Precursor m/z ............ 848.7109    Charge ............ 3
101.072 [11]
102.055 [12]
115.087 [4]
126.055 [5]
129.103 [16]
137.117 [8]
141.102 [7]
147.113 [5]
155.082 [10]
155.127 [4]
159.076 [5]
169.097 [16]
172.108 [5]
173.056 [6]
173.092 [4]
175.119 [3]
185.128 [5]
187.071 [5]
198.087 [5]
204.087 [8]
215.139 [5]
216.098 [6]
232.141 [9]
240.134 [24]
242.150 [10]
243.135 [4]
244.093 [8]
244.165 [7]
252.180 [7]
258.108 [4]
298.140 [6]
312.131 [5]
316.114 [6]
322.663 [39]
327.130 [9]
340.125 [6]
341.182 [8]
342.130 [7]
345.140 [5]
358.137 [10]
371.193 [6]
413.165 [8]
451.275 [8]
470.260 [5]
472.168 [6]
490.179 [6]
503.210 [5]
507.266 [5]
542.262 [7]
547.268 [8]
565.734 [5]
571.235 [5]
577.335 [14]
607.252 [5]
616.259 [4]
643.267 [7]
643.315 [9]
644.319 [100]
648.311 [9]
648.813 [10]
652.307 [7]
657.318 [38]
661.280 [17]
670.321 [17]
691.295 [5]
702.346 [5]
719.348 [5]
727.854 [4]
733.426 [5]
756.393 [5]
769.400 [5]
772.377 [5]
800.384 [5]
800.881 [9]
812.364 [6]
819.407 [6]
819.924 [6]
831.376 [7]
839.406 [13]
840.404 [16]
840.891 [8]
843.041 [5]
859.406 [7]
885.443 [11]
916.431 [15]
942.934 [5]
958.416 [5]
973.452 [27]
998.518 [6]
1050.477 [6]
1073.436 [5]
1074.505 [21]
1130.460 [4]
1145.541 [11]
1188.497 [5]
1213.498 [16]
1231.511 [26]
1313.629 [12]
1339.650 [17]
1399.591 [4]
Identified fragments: y1 +R at 175.119, y2 +G at 232.141, y5 +PSM at 547.268, y6 +P at 644.319, y6²⁺ at 322.663, y7 +Q at 772.377, y8 +S at 859.406, y9 +G at 916.431, y10 +G at 973.452, y11 +T at 1074.505, y12 +A at 1145.541, y14 +PA at 1313.629, y14²⁺ at 657.318, b1 +[+43.0058]-K at 172.108, b4 +SED at 503.210, b6 +GT at 661.280, b9 +PAE at 958.416, b10 +D at 1073.436, b11 +G at 1130.460, b11²⁺ at 565.734, b12 +T at 1231.511, b12²⁺ at 616.259, b14 +PA at 1399.591, y14-H2O²⁺ at 648.311, b6-H2O at 643.267, b12-H2O at 1213.498, b12-H2O²⁺ at 607.252, b14-H2O²⁺ at 691.295, prec-NH3³⁺ at 843.041, internal PA-CO at 141.102, internal AT-H2O at 155.082, internal GT at 159.076, internal PA at 169.097, internal DG at 173.056, internal AT at 173.092, internal SQ-H2O at 198.087, internal SQ at 216.098, internal PAA at 240.134, internal PAE at 298.140, internal AED at 316.114, internal TPAA at 341.182, internal PAED at 413.165, internal PAEDGT at 571.235, imm. Q at 101.072, imm. E at 102.055, y14-H2O²⁺ isotope at 648.813
Top candidate: [+43.0058]-KSEDGTPAEDGTPAATGGSQPPSMGR
Assignment confidence: confident, 99%
Modified residues: carbamylation on the N-terminus | Calculated mass: 2543.1194 Da | Backbone bonds with an ion: 17 of 25 | Source protein: Myb-binding protein 1A (MYBBP1A, Q9BQG0) | Neutral mass: 2543.111 Da

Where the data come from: The sample material stems from Homo sapiens. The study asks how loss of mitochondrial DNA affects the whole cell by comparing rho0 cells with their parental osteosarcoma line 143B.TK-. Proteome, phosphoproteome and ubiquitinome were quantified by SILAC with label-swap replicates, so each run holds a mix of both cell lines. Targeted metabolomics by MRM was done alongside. Sample details: material: cells; strain: 143B.TK- and its rho0 derivative (mixed); method: SILAC labelling, Q Exactive; silac mix: rho0 cells versus parental 143B.TK- cells. The proteins underwent trypsin digestion. How were the ions fragmented? By HCD.